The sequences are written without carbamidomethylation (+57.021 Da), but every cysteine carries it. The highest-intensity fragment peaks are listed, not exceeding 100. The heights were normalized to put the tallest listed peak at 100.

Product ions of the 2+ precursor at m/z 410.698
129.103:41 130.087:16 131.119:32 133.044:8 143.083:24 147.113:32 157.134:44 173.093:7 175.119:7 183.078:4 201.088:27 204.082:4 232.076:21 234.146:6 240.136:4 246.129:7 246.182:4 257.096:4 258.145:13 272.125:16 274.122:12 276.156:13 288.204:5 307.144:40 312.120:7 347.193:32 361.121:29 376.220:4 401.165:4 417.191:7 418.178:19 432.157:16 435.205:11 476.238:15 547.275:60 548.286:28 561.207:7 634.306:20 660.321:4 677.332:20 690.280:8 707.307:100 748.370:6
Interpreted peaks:
- y1 +K, 147.11
- y2 +E, 276.16
- y3 +A, 347.19
- y4 +E, 476.24
- y5 +A, 547.28
- y6 +C, 707.31
- b2 +IC, 274.12
- y1-H2O, 129.10
- y1-NH3, 130.09
- y2-H2O, 258.15
- y6-NH3, 690.28
- a2, 246.13
- int. AEA, 272.13
- int. CAE, 361.12
- int. AEAE, 401.17
- int. CAEA, 432.16
- imm(C(cam)), 133.04
Sequence: ICAEAEK [firm]
PTMs: only the fixed ones
Monoisotopic mass: 819.3797 Da
Matched intensity: 54%
Backbone bonds with an ion: 6 of 6
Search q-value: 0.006
Precursor neutral mass: 819.381 Da

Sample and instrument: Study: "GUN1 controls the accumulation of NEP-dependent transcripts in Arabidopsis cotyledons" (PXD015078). The sample was taken from Arabidopsis thaliana. The proteins were cleaved with trypsin. Instrument used: Q Exactive.